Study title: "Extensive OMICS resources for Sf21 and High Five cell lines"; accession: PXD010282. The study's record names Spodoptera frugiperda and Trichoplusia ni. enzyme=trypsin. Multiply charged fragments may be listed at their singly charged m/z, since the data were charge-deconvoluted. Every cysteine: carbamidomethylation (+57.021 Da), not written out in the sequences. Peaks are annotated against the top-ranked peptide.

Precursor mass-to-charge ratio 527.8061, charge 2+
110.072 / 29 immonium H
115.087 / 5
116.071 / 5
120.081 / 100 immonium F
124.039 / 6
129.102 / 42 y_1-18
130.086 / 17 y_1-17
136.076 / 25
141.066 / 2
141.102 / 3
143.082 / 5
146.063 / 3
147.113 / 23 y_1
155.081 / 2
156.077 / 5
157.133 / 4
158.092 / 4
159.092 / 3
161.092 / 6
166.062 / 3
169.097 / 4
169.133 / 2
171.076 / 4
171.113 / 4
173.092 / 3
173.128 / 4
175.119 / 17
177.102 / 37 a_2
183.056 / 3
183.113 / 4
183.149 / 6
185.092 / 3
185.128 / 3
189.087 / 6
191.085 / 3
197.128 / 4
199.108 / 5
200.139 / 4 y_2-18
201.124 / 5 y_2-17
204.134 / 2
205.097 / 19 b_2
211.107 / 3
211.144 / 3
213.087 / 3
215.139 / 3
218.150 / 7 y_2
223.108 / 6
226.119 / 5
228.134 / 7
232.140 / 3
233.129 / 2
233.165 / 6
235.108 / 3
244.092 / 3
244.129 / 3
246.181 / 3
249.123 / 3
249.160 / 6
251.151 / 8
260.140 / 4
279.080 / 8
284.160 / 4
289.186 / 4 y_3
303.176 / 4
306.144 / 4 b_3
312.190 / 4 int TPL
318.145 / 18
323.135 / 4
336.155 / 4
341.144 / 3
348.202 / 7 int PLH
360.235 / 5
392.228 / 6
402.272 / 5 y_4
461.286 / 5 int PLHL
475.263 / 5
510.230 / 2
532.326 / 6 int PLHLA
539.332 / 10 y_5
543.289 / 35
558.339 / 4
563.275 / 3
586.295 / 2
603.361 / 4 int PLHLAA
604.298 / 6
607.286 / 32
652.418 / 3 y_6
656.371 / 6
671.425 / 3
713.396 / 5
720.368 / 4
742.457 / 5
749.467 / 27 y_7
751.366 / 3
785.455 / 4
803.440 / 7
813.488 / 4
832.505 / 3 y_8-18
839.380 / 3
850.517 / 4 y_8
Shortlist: {"GFTPLHLAAK": "99%"}
Formula: C50H79N13O12 | Calculated mass: 1053.5971 Da | Precursor error: +0.5 ppm | Bonds covered: 8 of 9 | Order taken from the database: G1-F2